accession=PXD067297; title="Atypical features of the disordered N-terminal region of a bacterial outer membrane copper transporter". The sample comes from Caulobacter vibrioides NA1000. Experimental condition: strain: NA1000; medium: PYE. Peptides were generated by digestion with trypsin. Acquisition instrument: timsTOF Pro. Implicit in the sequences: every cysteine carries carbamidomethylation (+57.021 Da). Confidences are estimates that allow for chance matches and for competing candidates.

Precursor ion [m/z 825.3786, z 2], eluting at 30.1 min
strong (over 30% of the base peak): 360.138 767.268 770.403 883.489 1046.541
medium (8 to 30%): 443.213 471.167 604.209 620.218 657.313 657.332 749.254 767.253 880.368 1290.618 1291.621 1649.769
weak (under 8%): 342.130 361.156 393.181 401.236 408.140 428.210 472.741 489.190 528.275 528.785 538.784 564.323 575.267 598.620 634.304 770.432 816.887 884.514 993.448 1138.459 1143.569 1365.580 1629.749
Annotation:
360.14: y(3)
767.27: y(6)
883.49: b(9)
1046.54: b(10)
770.40: b(8)
657.31: b(7)
880.37: y(7)
1290.62: b(12)
471.17: y(4)-H2O
443.21: int DDVL
604.21: y(5)
749.25: y(6)-H2O
993.45: y(8)
408.14: int YDE
489.19: y(4)
1143.57: b(11)-H2O
342.13: y(3)-H2O
Possible identities:
1) GAAKDDVLIYDEPDE, 90%
Mods: none
Chemical formula: C71H108N16O29
Calculated monoisotopic mass: 1648.7468 Da
Precursor error: -2.5 ppm
Bond coverage: 6 of 14
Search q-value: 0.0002
Source protein: Protease II PtrB (ptrB, A0A0H3C724)
Measured neutral mass: 1648.743 Da
Termini: one end was not made by the enzyme
Order not fixed by the main ion series: G1-V7, P13-E15